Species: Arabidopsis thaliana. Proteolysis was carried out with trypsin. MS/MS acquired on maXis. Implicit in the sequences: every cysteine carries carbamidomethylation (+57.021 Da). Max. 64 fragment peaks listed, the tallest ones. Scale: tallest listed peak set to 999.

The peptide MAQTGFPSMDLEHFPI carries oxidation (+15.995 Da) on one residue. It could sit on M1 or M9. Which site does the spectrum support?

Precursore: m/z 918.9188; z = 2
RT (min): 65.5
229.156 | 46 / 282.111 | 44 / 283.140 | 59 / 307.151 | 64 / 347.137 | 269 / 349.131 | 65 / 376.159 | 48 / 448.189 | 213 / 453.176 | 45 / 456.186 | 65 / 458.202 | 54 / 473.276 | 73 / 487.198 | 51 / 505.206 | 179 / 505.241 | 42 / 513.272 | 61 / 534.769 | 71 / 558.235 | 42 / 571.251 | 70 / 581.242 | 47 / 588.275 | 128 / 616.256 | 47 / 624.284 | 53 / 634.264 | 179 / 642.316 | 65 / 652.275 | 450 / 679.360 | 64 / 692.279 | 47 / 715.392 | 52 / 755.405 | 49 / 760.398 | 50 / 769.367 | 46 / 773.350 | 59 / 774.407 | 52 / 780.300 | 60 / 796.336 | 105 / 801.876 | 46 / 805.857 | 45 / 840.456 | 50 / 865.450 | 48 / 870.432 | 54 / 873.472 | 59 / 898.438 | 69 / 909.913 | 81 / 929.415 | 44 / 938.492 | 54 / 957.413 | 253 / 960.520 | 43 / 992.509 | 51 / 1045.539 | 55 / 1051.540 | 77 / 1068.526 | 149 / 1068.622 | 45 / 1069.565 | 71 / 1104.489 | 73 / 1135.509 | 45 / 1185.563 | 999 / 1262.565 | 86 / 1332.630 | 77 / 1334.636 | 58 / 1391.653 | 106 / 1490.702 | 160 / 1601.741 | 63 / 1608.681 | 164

The site that agrees with b3 at 347.137, b6 at 652.275 and y10 at 1185.563 is M1 and not M9. The site is M1, and the peptide is written M[Oxidation]AQTGFPSMDLEHFPI.

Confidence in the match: 99%
Fragment assignments: 229.156: y2 | 283.140: b3-CH4SO | 347.137: b3 | 448.189: b4 | 487.198: b5-H2O | 505.206: b5 | 513.272: y4 | 588.275: b6-CH4SO | 624.284: a6 | 634.264: b6-H2O | 642.316: y5 | 652.275: b6 | 755.405: y6 | 796.336: b14-NH3^2 | 870.432: y7 | 909.913: p-H2O^2 | 1185.563: y10 | 1332.630: y11 | 1490.702: y13 | 1601.741: y14-NH3 | 1608.681: b14